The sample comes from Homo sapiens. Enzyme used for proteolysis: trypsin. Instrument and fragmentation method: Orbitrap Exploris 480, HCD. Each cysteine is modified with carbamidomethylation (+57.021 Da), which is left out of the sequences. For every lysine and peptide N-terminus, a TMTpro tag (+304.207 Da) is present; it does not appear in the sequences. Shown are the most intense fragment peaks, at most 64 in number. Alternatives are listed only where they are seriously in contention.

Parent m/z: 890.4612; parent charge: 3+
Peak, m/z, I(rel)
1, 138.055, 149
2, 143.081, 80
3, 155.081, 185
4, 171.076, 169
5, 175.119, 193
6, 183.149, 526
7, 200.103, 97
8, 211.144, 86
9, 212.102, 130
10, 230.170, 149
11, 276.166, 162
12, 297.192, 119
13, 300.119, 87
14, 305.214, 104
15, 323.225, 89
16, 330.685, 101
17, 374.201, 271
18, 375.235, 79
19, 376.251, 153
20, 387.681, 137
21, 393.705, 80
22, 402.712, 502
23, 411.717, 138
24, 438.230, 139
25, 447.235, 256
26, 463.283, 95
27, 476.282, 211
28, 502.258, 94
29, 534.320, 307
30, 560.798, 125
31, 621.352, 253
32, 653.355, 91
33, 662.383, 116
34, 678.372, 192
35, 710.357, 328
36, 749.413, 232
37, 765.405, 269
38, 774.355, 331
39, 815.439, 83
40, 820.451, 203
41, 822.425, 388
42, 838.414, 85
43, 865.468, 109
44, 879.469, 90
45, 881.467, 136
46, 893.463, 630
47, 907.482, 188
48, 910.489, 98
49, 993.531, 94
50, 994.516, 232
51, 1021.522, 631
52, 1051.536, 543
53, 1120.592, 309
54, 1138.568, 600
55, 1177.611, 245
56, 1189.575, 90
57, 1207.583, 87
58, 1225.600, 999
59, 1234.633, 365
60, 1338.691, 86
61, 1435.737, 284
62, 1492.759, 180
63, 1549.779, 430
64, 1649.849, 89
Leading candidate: ASASGSGAQVGGPISSGSSASSVTVTR (confidence 0.99)
PTMs: only the fixed ones | Chemical formula: C102[13C]7H186N32[15N]2O43 | Share of listed intensity explained: 71% | Backbone bonds with an ion: 25 of 26 | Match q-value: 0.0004 | Source protein: Prelamin-A/C (LMNA, P02545) | Protein positions: 598-624 | Stretches of unproven order: S22-V23
Assigned peaks:
y1+	175.12
y2+	276.17
y3+	375.24
y4+	476.28
y6+	662.38
y7+	749.41
y8+	820.45
y9+	907.48
y10+	994.52
y11+	1051.54
y12+	1138.57
y13+	1225.60
y14+	1338.69
y15+	1435.74
y16+	1492.76
y17+	1549.78
b1+	376.25
b2+	463.28
b3+	534.32
b4+	621.35
b5+	678.37
b6+	765.41
b7+	822.43
b8+	893.46
b9+	1021.52
b10+	1120.59
b11+	1177.61
b12+	1234.63
y13-H2O+	1207.58
a8+	865.47
a9+	993.53
int(GP)	155.08
int(PI-CO)	183.15
int(AQ)	200.10
int(PI)	211.14
int(GGP)	212.10
whole tag	305.21